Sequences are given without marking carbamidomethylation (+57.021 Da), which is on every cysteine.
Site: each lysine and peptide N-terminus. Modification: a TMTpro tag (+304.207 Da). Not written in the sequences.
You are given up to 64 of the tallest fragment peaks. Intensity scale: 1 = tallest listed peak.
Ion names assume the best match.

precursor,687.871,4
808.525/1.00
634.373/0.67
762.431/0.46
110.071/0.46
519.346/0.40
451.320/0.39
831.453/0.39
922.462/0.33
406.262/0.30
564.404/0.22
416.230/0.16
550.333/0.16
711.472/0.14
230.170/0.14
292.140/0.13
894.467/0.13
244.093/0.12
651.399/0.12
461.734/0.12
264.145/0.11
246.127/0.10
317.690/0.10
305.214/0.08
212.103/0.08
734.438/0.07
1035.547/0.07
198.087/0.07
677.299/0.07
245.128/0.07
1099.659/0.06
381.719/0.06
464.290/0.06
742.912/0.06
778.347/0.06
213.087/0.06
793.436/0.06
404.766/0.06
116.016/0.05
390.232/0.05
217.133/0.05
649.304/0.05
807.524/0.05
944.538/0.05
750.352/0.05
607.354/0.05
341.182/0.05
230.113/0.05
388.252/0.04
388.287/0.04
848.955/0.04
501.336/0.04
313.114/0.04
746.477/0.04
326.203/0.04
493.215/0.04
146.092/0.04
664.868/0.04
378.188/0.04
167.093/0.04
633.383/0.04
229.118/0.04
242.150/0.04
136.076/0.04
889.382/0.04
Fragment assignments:
mz,ion
451.320,y1
564.404,y2
711.472,y3
808.525,y4
404.766,y4++
1099.659,y7
550.333,y7++
607.354,y8++
664.868,y9++
742.912,y11++
793.436,y12++
406.262,b1
519.346,b2
634.373,b3
762.431,b4
922.462,b5
1035.547,b6
848.955,y13-NH3++
501.336,b2-H2O
734.438,a4
894.467,a5
212.103,internal-NP
217.133,internal-PF-CO
229.118,internal-LD
230.113,internal-QT
242.150,internal-IQ
244.093,internal-DQ
245.128,internal-PF
292.140,internal-PGH
110.071,H immonium
305.214,cleaved tag
What it could be: {"TLDQCIQTGVDNPGHPFIK": "high"}
Modifications: only the fixed ones | Theoretical neutral mass: 2747.4562 Da | Bond coverage: 15 of 18 | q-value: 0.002 | Neutral mass: 2747.455 Da | Cleavage: one end was not made by the enzyme | Stretches of unproven order: G9-V10, P13-H15

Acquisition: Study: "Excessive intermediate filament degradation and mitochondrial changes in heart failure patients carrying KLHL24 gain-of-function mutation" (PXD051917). The specimen is from Homo sapiens. For digestion, trypsin was used. Fragment spectra were generated by HCD and measured on Orbitrap Exploris 480.